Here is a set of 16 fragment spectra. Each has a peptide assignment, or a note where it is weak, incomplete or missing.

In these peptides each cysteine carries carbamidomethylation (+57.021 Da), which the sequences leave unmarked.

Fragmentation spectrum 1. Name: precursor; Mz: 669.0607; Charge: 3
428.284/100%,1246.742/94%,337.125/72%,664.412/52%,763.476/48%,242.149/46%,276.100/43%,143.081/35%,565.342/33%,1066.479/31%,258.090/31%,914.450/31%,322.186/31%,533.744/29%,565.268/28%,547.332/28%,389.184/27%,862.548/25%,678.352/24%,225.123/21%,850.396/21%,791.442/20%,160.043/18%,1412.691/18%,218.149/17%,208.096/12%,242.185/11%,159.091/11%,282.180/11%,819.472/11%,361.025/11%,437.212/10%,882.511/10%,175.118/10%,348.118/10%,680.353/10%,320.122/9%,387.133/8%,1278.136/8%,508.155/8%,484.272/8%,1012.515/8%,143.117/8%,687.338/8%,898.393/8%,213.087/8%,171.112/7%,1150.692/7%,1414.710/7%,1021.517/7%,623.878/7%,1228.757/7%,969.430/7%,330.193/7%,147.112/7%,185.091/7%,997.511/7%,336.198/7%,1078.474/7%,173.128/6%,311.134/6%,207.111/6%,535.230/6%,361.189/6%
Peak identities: y1 147.112, y2 218.149, b2-NH3 225.123, b2 242.149, int(GSM-H2O) 258.090, int(GSM) 276.100, int(PLA) 282.180, int(GSML) 389.184, y4 428.284, int(PSSLV) 484.272, y5 565.342, y12(2+) 623.878, y6 664.412, y7 763.476, y8 862.548, b10-NH3 1012.515, y12 1246.742
Sequence: LQGSMLKPSSLVVVHPLAK via the M+1 peak
P(correct): 90%

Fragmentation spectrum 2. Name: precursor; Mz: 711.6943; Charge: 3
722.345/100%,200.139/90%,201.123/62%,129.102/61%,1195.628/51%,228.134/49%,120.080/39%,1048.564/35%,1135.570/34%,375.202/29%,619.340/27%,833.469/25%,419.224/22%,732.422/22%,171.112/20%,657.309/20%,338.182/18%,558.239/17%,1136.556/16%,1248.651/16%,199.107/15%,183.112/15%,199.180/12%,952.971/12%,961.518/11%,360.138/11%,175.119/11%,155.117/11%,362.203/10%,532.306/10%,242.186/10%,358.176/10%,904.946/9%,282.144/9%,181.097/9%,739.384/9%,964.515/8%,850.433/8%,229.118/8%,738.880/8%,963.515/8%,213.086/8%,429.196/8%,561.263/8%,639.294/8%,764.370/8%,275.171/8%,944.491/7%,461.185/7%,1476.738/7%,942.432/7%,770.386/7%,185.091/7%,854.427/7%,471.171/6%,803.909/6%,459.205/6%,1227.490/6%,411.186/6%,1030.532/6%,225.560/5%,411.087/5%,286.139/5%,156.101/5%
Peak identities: y1 175.119, a2 201.123, b2 229.118, int(IGD) 286.139, y2 338.182, int(TEE) 360.138, int(PTTE) 429.196, int(TEEV) 459.205, int(TTEE) 461.185, int(PTTEE) 558.239, b6-H2O 639.294, b6 657.309, y6 722.345, y13(2+) 738.880, y13(2+) iso1 739.384, y7 850.433, y17(2+) 952.971, y8 963.515, y8 iso1 964.515, y10 1135.570, y11 1248.651
Sequence: DIPTTEEVIGDLKPGTEYR
P(correct): 99%

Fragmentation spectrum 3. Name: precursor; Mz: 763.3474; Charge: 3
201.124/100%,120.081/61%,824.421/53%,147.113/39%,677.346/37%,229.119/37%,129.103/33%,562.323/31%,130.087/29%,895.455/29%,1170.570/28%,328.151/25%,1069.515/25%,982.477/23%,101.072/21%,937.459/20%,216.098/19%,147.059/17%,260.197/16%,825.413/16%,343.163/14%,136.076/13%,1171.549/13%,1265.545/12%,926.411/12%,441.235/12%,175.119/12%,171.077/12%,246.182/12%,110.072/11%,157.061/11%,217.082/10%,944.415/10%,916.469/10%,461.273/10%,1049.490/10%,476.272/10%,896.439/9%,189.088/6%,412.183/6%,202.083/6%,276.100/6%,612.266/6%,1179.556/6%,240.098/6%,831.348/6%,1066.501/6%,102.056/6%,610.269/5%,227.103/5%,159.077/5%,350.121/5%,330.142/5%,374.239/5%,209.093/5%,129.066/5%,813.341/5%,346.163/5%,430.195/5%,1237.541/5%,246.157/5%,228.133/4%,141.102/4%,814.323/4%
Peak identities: Q immonium 101.072, F immonium 120.081, y1-H2O 129.103, y1-NH3 130.087, y1 147.113, y2 246.182, int(NSQ) 330.142, y3 374.239, y4 461.273, y5 562.323, y6 677.346, y7 824.421, y8 895.455, y9 982.477, y10 1069.515, y11 1170.570
Sequence: (+43.01)-DLNSQADSLMTSSAFDTSQVK
P(correct): 99%

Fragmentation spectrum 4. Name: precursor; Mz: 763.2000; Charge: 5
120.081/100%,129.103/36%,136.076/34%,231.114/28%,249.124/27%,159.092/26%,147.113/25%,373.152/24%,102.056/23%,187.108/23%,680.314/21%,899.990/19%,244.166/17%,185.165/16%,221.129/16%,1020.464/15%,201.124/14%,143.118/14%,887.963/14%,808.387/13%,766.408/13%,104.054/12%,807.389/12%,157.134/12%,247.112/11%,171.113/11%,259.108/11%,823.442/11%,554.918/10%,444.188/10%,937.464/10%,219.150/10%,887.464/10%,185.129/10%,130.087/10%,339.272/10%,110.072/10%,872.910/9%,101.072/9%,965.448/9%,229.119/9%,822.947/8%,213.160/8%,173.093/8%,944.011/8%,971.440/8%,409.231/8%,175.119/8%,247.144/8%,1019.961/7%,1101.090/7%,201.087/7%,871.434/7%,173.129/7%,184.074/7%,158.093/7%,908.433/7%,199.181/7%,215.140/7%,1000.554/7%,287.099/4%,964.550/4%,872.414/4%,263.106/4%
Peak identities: Q immonium 101.072, E immonium 102.056, H immonium 110.072, y1-NH3 158.093, W immonium 159.092, y1 175.119, b3 287.099, y3 409.231, y13(2+) 766.408, y14(2+) 822.947, y14(2+) iso1 823.442, y15(2+) 887.464, y15(2+) iso1 887.963, y16(2+) 944.011, y17(2+) 1000.554
Sequence: DNGLVGIEEQSLWGLAELLELDLTSNQLTHLPHR via the M+1 peak
P(correct): 30%
Could also be: DN(+0.98)GLVGIEEQSLWGLAELLELDLTSNQLTHLPHR [15%]; DNGLVGIEEQ(+0.98)SLWGLAELLELDLTSNQLTHLPHR [15%]

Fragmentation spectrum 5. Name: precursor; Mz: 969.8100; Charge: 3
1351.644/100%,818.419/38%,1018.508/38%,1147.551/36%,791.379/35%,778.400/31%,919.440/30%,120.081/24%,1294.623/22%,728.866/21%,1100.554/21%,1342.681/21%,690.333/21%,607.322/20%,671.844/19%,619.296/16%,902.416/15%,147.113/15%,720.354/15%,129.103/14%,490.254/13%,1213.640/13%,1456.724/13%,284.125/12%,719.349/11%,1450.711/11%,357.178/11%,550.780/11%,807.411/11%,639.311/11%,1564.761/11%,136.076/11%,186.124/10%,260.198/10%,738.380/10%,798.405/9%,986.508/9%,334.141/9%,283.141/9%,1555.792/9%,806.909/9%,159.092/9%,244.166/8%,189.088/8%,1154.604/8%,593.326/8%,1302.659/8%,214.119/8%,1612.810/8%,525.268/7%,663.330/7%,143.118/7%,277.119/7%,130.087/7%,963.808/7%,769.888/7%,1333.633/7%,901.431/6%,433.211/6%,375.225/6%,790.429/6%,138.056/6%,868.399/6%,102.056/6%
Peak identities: E immonium 102.056, F immonium 120.081, y1-H2O 129.103, y1-NH3 130.087, Y immonium 136.076, y1 147.113, int(NV-CO) 186.124, b2 189.088, int(NV) 214.119, y2 260.198, int(FE) 277.119, int(PAN) 283.141, int(GFE) 334.141, int(NLE) 357.178, y3 375.225, int(VGFE) 433.211, y4 490.254, int(PANLE) 525.268, b10(2+) 550.780, b11(2+) 607.322, y5 619.296, int(PANLEN) 639.311, b12-NH3(2+) 663.330, b12(2+) 671.844, y6 690.333, b6 719.349, b13-NH3(2+) 720.354, b13(2+) 728.866, b14-NH3(2+) 769.888, b14(2+) 778.400, y7 791.379, b15(2+) 806.909, b15(2+) iso1 807.411, b7 818.419, y8-H2O 901.431, y8-NH3 902.416, y8 919.440, parent-NH3(3+) 963.808, b9 986.508, y9 1018.508, b10 1100.554, y10 1147.551, b11 1213.640, y11 1294.623, y23(2+) 1302.659, y12-H2O 1333.633, b12 1342.681, y12 1351.644, y13 1450.711, b13 1456.724, b14 1555.792, y14 1564.761, b15 1612.810
Sequence: TSNPYRVPANLENVGFEVQTAEDDLK via the M+1 peak
P(correct): 90%

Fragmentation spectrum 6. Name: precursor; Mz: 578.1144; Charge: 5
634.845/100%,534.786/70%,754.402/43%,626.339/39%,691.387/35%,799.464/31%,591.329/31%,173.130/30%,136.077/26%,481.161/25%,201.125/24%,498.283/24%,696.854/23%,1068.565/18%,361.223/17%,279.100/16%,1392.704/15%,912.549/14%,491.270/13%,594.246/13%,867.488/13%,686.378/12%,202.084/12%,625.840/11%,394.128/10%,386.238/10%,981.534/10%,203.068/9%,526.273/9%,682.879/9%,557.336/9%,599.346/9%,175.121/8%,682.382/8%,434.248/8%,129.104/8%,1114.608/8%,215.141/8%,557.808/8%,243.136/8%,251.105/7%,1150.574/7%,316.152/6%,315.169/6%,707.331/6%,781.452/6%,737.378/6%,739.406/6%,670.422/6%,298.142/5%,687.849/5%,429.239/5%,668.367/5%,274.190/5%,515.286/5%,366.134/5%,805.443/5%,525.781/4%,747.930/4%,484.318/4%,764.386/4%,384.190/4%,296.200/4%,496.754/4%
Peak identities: Y immonium 136.077, int(SL-CO) 173.130, y1 175.121, int(SL) 201.125, int(SN) 202.084, int(DS) 203.068, a2 215.141, b2 243.136, int(DY-CO) 251.105, y2 274.190, int(DY) 279.100, int(LDS-H2O) 298.142, int(LSN) 315.169, int(LDS) 316.152, y3 361.223, int(SDY) 366.134, int(DYD) 394.128, int(LDSL) 429.239, y7(2+) 434.248, int(SDYD) 481.161, b4 484.318, y8(2+) 491.270, y4 498.283, y9-H2O(2+) 525.781, y9-NH3(2+) 526.273, y9(2+) 534.786, b10(2+) 557.808, y10(2+) 591.329, b5 599.346, y11-H2O(2+) 625.840, y5 626.339, y11(2+) 634.845, b6-H2O 668.367, y12-H2O(2+) 682.382, y12-NH3(2+) 682.879, b6 686.378, b12-H2O(2+) 687.849, y12(2+) 691.387, b12(2+) 696.854, y6-NH3 737.378, y13(2+) 747.930, y6 754.402, b7-H2O 781.452, b7 799.464, y14(2+) 805.443, y7 867.488, b8 912.549, y8 981.534, y9 1068.565, b10 1114.608, b12 1392.704
Sequence: LEKLDSLLSDYDILSLSNIQQHSVR
P(correct): 99%

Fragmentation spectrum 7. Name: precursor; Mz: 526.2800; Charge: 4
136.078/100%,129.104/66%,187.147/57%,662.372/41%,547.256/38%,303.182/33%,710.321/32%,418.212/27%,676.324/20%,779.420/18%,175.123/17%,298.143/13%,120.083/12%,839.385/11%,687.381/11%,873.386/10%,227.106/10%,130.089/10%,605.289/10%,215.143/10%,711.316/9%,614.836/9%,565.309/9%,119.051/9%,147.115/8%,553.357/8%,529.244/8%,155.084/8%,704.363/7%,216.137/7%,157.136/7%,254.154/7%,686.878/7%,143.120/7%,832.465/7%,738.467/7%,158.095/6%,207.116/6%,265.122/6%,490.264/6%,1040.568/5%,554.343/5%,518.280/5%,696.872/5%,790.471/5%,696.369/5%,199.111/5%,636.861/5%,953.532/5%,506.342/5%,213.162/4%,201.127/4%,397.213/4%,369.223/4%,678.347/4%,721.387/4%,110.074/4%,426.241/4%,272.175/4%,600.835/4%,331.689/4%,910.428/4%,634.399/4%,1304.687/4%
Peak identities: Y immonium 136.078, y1-NH3 158.095, y1 175.123, a2 187.147, b2 215.143, int(PGV) 254.154, y5(2+) 331.689, y5 662.372, y13(2+) 779.420, y6 790.471, y7 953.532, y8 1040.568, y10 1304.687
Sequence: TLDSKPGVYTSYKPYLNR
P(correct): 90%

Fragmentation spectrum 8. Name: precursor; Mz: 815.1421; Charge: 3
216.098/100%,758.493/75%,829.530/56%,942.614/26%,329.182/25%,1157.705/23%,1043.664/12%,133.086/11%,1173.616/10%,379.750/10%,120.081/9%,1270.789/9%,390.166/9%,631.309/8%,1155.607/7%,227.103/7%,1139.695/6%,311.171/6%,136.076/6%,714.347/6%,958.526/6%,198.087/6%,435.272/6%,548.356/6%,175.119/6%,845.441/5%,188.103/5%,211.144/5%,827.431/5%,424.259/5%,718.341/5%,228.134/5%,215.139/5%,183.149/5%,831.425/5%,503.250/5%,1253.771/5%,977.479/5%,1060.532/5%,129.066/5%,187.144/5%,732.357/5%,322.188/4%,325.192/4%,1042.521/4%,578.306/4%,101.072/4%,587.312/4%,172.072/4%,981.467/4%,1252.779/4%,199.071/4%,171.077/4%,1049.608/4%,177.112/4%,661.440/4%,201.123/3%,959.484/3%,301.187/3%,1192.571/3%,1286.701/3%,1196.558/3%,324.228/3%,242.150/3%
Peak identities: Q immonium 101.072, F immonium 120.081, Y immonium 136.076, y1 175.119, int(LP-CO) 183.149, int(TL-CO) 187.144, a2 188.103, b2-H2O 198.087, b2-NH3 199.071, int(LP) 211.144, int(TL) 215.139, b2 216.098, int(PE) 227.103, int(NL) 228.134, int(LQ) 242.150, a3 301.187, b3-H2O 311.171, y2 322.188, int(PLL) 324.228, b3 329.182, y6(2+) 379.750, int(PEY) 390.166, y3 435.272, int(LPEY) 503.250, y4 548.356, int(PEYLQ) 631.309, y5 661.440, b6 718.341, int(PEYLQT) 732.357, y6 758.493, y7 829.530, b7 831.425, y8 942.614, b8 959.484, b9-H2O 1042.521, y9 1043.664, y18-NH3(2+) 1049.608, b9 1060.532, y10-H2O 1139.695, b10-H2O 1155.607, y10 1157.705, b10 1173.616, y11-H2O 1252.779, y11-NH3 1253.771, y11 1270.789, b11 1286.701
Sequence: TNLPEYLQTLLNTLAPLLLFR
P(correct): 99%

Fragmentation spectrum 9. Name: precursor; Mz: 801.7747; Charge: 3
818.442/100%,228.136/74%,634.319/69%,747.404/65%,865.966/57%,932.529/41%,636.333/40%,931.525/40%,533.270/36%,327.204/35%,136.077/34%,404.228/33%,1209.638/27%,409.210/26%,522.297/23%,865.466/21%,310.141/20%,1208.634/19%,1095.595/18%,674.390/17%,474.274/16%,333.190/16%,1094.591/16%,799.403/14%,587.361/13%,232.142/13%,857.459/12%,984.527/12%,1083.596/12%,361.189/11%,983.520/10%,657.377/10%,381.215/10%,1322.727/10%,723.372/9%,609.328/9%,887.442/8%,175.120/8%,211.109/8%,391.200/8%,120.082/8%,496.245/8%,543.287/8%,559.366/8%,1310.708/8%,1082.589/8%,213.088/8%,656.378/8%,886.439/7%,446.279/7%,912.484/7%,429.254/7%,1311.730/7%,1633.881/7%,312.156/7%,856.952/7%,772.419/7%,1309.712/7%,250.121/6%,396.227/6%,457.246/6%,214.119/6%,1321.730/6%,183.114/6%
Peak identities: F immonium 120.082, Y immonium 136.077, y1 175.120, b2-NH3 211.109, int(PD) 213.088, int(NV) 214.119, b2 228.136, y2 232.142, int(PPD) 310.141, int(PDV) 312.156, b3 327.204, y3 333.190, int(NVF) 361.189, int(INY) 391.200, y4 404.228, int(PPDV) 409.210, a4 446.279, b4-NH3 457.246, b4 474.274, int(PPDVI) 522.297, y5 533.270, a5 559.366, b5 587.361, y6 634.319, b6-H2O 656.378, b6 674.390, y7 747.404, y8 818.442, y16-NH3(2+) 856.952, y16-NH3(2+) iso1 857.459, y16(2+) 865.466, y9 931.525, y9 iso1 932.529, b9 983.520, b9 iso1 984.527, b10 1082.589, y10 1094.591, y10 iso1 1095.595, y11 1208.634, y11 iso1 1209.638, b12 1309.712, b12 iso1 1310.708, y12 1321.730
Sequence: LNVFLSPPDVINYLALTEATGR
P(correct): 99%

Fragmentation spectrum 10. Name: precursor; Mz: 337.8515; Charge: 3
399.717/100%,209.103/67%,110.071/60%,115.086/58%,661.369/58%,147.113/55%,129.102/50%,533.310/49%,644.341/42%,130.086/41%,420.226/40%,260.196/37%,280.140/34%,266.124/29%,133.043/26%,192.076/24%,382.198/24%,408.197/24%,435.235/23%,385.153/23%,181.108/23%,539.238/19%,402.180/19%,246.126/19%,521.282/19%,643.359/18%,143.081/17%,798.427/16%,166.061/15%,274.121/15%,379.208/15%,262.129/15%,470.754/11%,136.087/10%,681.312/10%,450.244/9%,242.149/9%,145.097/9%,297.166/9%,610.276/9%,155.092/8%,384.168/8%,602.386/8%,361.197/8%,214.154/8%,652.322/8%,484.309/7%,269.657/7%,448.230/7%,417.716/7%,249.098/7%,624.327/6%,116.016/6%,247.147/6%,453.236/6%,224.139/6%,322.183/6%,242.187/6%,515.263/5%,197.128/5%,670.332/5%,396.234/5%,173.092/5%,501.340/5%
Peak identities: H immonium 110.071, a2 115.086, y1-H2O 129.102, y1-NH3 130.086, C(cam) immonium 133.043, b2 143.081, y1 147.113, int(AH-CO) 181.108, int(AH) 209.103, int(QL-CO) 214.154, int(QL) 242.149, y2-H2O 242.187, int(LC-CO) 246.126, y2 260.196, int(HQ) 266.124, int(LC) 274.121, int(AAH) 280.140, int(HQL) 379.208, y6(2+) 399.717, int(QLC) 402.180, int(AAHQ) 408.197, y3 420.226, y7(2+) 435.235, int(AHQL) 450.244, y8(2+) 470.754, int(QLCL) 515.263, y4 533.310, int(HQLC) 539.238, y5-NH3 644.341, y5 661.369, y6 798.427
Sequence: AAAHQLCLK
P(correct): 99%

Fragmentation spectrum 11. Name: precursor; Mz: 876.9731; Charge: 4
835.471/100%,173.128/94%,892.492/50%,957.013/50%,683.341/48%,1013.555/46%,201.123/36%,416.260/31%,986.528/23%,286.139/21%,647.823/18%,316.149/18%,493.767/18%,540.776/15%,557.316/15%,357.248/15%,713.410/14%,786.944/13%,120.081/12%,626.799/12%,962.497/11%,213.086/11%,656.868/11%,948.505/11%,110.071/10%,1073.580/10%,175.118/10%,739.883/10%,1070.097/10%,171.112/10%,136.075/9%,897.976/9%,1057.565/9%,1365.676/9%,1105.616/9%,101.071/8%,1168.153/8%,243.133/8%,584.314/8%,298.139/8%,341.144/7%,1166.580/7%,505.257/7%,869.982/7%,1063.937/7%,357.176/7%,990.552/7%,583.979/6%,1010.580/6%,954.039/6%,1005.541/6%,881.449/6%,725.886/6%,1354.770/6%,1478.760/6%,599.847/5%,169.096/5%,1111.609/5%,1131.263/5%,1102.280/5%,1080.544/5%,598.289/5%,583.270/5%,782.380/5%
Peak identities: Q immonium 101.071, H immonium 110.071, F immonium 120.081, Y immonium 136.075, int(PA) 169.096, b2 171.112, y1 175.118, int(DP) 213.086, int(IE) 243.133, b3 286.139, int(PAE) 298.139, int(ENP) 341.144, int(IEN) 357.176, y4 416.260, y15(3+) 557.316, b6 583.270, y11(2+) 599.847, b12(2+) 647.823, y12(2+) 656.868, b13(2+) 683.341, y13(2+) 713.410, b14(2+) 739.883, y14(2+) 786.944, y15(2+) 835.471, y16(2+) 892.492, y17-NH3(2+) 948.505, y17(2+) 957.013, y18(2+) 1013.555, y19(2+) 1070.097, y29(3+) 1073.580, y20(2+) 1105.616, b11 1166.580, b13 1365.676, b14 1478.760
Sequence: LGDPAEYAHLVQAIIENPFLNGEVIRLDGAIR via the M+1 peak
P(correct): 90%

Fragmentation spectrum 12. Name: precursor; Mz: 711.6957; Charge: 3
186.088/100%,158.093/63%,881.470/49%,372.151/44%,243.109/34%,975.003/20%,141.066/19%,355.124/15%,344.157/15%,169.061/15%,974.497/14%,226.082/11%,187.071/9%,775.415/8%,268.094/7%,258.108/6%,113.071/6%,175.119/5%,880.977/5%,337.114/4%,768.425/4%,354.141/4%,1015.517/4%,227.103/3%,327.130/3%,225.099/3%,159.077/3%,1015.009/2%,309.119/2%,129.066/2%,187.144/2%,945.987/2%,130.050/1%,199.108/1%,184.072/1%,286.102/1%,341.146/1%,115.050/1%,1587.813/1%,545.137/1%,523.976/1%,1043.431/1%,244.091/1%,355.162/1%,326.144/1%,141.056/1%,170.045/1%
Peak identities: int(AG) 129.066, a2 158.093, int(GE-CO) 159.077, b2-NH3 169.061, y1 175.119, b2 186.088, int(GE) 187.071, int(EP-CO) 199.108, b3-H2O 225.099, b3-NH3 226.082, int(EP) 227.103, b3 243.109, int(EN) 244.091, int(QQ(+0.98)) 258.108, int(PEN) 341.146, a4 344.157, b4-H2O 354.141, b4-NH3 355.124, int(AGEP) 355.162, b4 372.151, y12(2+) 768.425, y6 775.415, y14(2+) 881.470, y15(2+) 945.987, y16(2+) 974.497, y16(2+) iso1 975.003
Sequence: NAGEPENTYILRPVFQQ(+0.98)R
P(correct): 50%
Could also be: NAGEPENTYILRPVFQ(+0.98)QR [40%]
Too few site-determining ions to place the modification firmly.

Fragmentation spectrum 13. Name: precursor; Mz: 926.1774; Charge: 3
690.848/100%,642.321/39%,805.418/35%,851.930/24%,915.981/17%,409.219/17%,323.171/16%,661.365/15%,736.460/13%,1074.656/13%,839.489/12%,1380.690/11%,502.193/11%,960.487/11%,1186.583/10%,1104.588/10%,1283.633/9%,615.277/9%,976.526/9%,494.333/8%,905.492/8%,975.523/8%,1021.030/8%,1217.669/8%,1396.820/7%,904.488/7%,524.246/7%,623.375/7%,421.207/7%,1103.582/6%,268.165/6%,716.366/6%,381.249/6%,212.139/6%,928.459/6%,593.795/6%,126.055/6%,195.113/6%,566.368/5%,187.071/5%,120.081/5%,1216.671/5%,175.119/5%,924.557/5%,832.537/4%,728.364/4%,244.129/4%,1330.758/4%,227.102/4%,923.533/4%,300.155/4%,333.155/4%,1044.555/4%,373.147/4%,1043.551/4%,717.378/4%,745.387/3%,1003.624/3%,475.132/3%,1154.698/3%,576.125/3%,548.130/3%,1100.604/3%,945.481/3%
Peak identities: F immonium 120.081, y1 175.119, int(PP) 195.113, int(EP) 227.102, int(PGL) 268.165, int(PPQ) 323.171, int(PGLL) 381.249, int(PPPE) 421.207, int(PGLLL) 494.333, y12(2+) 593.795, b6 623.375, y13(2+) 642.321, y14(2+) 690.848, y8 716.366, b7 736.460, y17(2+) 851.930, y10 960.487, b10 1003.624, y21(2+) 1021.030, b11 1074.656, y12 1186.583, y13 1283.633, y14 1380.690, b14 1396.820
Sequence: LEPGLLLPGLAPPQPPPEPFPAASGSAR
P(correct): 90%

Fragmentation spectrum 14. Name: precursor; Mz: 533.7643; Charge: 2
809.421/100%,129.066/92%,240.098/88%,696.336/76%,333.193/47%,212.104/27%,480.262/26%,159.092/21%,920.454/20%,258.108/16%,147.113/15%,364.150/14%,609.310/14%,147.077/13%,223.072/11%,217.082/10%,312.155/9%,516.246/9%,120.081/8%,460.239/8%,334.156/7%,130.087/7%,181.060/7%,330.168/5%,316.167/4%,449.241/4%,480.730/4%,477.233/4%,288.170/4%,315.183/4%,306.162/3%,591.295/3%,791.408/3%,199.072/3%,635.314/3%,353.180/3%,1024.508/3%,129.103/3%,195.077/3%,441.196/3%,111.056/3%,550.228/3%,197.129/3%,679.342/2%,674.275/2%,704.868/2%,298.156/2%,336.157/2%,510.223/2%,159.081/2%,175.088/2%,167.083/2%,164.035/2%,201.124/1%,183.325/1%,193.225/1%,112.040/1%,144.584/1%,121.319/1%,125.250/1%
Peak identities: F immonium 120.081, y1-H2O 129.103, y1-NH3 130.087, y1 147.113, W immonium 159.092, int(SE-H2O) 199.072, int(LS) 201.124, int(SE) 217.082, b2-H2O 240.098, b2 258.108, int(FW-CO) 306.162, int(LSE-H2O) 312.155, y2-H2O 315.183, y2-NH3 316.167, int(LSE) 330.168, y2 333.193, int(FW) 334.156, b3-H2O 353.180, int(SEF) 364.150, b4-NH3 441.196, y7-H2O(2+) 460.239, int(LSEF) 477.233, y3 480.262, int(SEFW) 550.228, y4-H2O 591.295, y4 609.310, y5 696.336, y6-H2O 791.408, y6 809.421, y7-NH3 920.454
Sequence: (+42.01)-SQLSEFWK
P(correct): 99%

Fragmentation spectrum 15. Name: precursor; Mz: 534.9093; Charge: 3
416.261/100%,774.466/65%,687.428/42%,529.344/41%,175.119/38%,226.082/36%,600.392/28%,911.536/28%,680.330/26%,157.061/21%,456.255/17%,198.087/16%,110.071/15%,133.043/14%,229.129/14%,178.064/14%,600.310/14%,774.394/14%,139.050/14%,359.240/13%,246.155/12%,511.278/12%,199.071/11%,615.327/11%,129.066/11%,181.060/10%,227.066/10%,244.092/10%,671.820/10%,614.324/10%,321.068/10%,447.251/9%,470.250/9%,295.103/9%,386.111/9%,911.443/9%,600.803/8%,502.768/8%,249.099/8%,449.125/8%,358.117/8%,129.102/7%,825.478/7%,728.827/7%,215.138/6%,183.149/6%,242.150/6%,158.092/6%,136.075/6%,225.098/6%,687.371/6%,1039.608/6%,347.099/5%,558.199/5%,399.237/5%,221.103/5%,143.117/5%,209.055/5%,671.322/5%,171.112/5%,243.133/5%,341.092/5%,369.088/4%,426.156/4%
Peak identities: H immonium 110.071, C(cam) immonium 133.043, int(LG-CO) 143.117, y1-NH3 158.092, int(LG) 171.112, y1 175.119, int(HS) 225.098, b2-H2O 226.082, b2-NH3 227.066, y2-NH3 229.129, int(ALG) 242.150, b2 244.092, y2 246.155, int(CC) 321.068, y3 359.240, b3-H2O 386.111, y4-NH3 399.237, y4 416.261, int(CQH) 426.156, y9-H2O(2+) 447.251, int(CCQ) 449.125, y9(2+) 456.255, y10-H2O(2+) 511.278, y5 529.344, y13-NH3(2+) 728.827
Sequence: (+42.01)-SNCCQHSSALGLAR
P(correct): 99%

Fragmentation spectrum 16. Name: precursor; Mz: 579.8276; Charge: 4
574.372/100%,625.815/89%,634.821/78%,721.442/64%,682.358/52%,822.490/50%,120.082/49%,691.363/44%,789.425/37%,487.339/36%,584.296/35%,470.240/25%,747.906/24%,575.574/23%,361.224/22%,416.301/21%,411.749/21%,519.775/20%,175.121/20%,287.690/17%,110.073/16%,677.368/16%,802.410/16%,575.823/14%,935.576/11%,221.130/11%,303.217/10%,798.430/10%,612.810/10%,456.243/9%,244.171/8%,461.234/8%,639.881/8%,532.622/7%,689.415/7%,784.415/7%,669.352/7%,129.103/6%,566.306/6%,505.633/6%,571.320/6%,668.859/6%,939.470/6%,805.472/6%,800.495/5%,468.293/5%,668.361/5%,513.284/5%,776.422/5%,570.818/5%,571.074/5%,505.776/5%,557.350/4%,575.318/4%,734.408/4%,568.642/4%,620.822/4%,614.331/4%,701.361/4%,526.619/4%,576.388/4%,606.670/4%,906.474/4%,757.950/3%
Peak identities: H immonium 110.073, F immonium 120.082, y1 175.121, y4(2+) 244.171, y5(2+) 287.690, y2 303.217, y6(2+) 361.224, y7(2+) 411.749, y3 416.301, b8-H2O(2+) 461.234, y8(2+) 468.293, b8(2+) 470.240, y4 487.339, y13(3+) 505.633, b4 513.284, b9(2+) 519.775, b14(3+) 532.622, y5-NH3 557.350, y5 574.372, parent-NH3(4+) 575.574, parent-NH3(4+) iso1 575.823, b10(2+) 584.296, b5 614.331, b11-H2O(2+) 625.815, b11(2+) 634.821, y11(2+) 639.881, b12-H2O(2+) 682.358, y12(2+) 689.415, b12(2+) 691.363, b6 701.361, y6 721.442, b13(2+) 747.906, y13(2+) 757.950, b14-H2O(2+) 789.425, b14(2+) 798.430, b7 802.410, y7 822.490, b16-H2O(2+) 906.474, y8 935.576, b8 939.470
Sequence: RDLQTSTHVETLLTFSALKR
P(correct): 99%

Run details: Origin (species): Homo sapiens. Protease used: trypsin. Fragmented by HCD.